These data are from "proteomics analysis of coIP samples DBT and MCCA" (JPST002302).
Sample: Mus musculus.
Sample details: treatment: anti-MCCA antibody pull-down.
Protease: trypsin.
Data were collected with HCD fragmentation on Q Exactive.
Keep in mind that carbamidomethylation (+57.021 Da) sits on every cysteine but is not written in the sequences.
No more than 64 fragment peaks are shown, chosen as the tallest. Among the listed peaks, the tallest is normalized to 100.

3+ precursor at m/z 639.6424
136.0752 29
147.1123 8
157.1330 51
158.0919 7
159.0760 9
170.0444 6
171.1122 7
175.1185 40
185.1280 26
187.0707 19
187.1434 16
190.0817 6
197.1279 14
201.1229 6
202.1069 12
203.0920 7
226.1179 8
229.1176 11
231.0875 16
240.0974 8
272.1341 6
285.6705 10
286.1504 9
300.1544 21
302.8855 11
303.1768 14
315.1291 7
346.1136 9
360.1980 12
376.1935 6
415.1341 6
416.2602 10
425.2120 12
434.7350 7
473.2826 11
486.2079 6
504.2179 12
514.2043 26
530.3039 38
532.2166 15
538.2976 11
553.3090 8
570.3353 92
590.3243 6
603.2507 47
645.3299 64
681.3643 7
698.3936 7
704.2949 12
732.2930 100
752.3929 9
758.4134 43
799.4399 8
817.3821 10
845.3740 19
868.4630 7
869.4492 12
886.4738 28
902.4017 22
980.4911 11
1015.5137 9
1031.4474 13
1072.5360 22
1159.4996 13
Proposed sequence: HADSVAELGEQIDNLQR with a sodium ion in place of a proton (+21.982 Da) (unlocalised) (strong, 90%)
Observed mass: 1915.905 Da
Peak annotations: 175.12 = y1, 303.18 = y2, 416.26 = y3, 530.30 = y4, 645.33 = y5, 758.41 = y6, 886.47 = y7, 1015.51 = y8, 1072.54 = y9, 346.11 = b3, 532.22 = b5, 603.25 = b6, 732.29 = b7, 845.37 = b8, 902.40 = b9, 1031.45 = b10, 1159.50 = b11, 158.09 = y1-17, 286.15 = y2-17, 868.46 = y7-18, 869.45 = y7-17, 434.74 = y7-18^2, 415.13 = b4-18, 514.20 = b5-18, 504.22 = a5, 704.29 = a7, 817.38 = a8, 159.08 = GE-28 internal, 171.11 = VA internal, 187.07 = GE internal, 201.12 = ID-28 internal, 229.12 = ID internal, 300.15 = VAE internal, 315.13 = GEQ internal